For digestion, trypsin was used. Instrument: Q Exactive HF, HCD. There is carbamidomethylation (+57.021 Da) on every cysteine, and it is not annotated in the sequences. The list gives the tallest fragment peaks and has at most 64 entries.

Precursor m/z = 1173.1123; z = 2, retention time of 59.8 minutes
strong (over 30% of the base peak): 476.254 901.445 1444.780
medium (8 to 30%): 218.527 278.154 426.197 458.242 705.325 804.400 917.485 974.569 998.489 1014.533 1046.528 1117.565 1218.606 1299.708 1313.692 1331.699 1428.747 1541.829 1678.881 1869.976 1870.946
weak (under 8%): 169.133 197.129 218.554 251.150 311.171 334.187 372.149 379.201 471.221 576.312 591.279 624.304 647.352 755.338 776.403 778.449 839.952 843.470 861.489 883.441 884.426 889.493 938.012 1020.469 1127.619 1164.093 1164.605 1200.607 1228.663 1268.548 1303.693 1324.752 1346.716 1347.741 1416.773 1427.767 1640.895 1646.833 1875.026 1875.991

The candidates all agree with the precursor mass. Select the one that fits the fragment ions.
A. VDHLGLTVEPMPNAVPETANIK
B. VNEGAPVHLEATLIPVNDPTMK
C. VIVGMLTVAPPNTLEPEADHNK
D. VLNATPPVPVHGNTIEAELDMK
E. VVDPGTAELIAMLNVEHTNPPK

Choice B, VNEGAPVHLEATLIPVNDPTMK. Series b and y, matched ions: 0 for A, 27 for B, 0 for C, 1 for D and 0 for E.

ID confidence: very strong
Labelled peaks: 278.154 -> y2 +MK; 379.201 -> y3 +T; 476.254 -> y4 +P; 591.279 -> y5 +D; 705.325 -> y6 +N; 901.445 -> y8 +PV; 1014.533 -> y9 +I; 1127.619 -> y10 +L; 1228.663 -> y11 +T; 1299.708 -> y12 +A; 1428.747 -> y13 +E; 1678.881 -> y15 +HL; 839.952 -> y15++; 889.493 -> y16++ +V; 1875.026 -> y17 +P; 938.012 -> y17++; 471.221 -> b5; 804.400 -> b8 +PVH; 917.485 -> b9 +L; 1046.528 -> b10 +E; 1117.565 -> b11 +A; 1218.606 -> b12 +T; 1331.699 -> b13 +L; 1444.780 -> b14 +I; 1541.829 -> b15 +P; 1640.895 -> b16 +V; 1869.976 -> b18 +ND; 458.242 -> y4-H2O; 883.441 -> y8-H2O; 884.426 -> y8-NH3; 1200.607 -> b12-H2O; 1313.692 -> b13-H2O; 1427.767 -> b14-NH3; 776.403 -> a8; 1164.093 -> precursor-H2O++; 1164.605 -> precursor-NH3++; 169.133 -> int(PV-CO); 197.129 -> int(PV); 251.150 -> int(HL); 311.171 -> int(PVN); 334.187 -> int(PVH); 372.149 -> int(NEGA); 426.197 -> int(PVND); 576.312 -> int(PVHLE); 624.304 -> int(PVNDPT); 647.352 -> int(PVHLEA)